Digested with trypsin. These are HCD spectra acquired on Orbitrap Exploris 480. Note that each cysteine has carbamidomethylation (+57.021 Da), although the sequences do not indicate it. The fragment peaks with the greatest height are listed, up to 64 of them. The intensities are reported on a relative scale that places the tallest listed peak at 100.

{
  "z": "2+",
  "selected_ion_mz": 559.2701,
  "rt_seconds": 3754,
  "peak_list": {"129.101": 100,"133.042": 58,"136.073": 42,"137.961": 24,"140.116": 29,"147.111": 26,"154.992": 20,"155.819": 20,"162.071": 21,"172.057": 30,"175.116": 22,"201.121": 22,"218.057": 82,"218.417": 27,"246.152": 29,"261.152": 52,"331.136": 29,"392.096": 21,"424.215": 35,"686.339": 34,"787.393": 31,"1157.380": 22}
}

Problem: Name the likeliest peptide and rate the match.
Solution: CGLTYVYNK - confident

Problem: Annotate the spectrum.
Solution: y1 (147.111) | y2 (261.152) | y3 (424.215) | y5 (686.339) | y6 (787.393) | b2 (218.057) | b3 (331.136) | y1-H2O (129.101) | a1 (133.042) | Y immonium (136.073)

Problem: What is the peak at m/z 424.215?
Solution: m/z 424.215 is y3: the last 3 residues (YNK), charge 1+.

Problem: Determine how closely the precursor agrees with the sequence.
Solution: Theoretical m/z = 559.2710, thus error = -1.6 ppm.

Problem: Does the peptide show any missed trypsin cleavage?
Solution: No missed sites.